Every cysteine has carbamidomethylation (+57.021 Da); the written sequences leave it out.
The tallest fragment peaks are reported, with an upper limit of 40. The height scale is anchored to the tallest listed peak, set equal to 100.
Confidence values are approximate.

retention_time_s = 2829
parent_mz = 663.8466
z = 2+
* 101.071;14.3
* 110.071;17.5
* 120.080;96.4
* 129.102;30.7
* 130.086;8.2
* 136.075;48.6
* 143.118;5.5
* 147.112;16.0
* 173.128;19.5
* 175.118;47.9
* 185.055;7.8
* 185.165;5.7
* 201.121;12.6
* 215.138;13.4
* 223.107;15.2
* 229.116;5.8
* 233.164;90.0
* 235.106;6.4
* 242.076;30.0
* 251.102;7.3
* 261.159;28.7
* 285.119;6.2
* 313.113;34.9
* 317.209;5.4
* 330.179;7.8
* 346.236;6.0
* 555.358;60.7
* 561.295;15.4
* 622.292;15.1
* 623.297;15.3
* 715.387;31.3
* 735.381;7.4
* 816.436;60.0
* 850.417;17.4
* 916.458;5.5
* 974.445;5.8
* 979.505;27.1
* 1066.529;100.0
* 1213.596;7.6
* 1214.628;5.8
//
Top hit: LFSYTCPAVLR
P(correct): 99%
Close rivals: nothing close
Molecular formula: C61H95N15O16S
Calculated monoisotopic mass: 1325.6802 Da
Precursor error: -1.2 ppm
Cleavages seen: 7 of 10
Source protein: Ephrin type-B receptor 6 (EPHB6, O15197)
Taxon: Homo sapiens
Precursor neutral mass: 1325.679 Da
Order not fixed by the main ion series: P7-L10
Peak assignments: 175.118 [y1]; 555.358 [y5]; 715.387 [y6]; 816.436 [y7]; 979.505 [y8]; 1066.529 [y9]; 1213.596 [y10]; 261.159 [b2]; 330.179 [b3-18]; 233.164 [a2]; 223.107 [int SY-28]; 235.106 [int FS]; 251.102 [int SY]; 120.080 [Imm-F]; 136.075 [Imm-Y]

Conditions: Species of origin: Homo sapiens. Sample conditions: material: urine; method: MStern blot, Q Exactive, 75 min gradient, DDA. Proteolytic enzyme: trypsin. How were the ions fragmented? By HCD.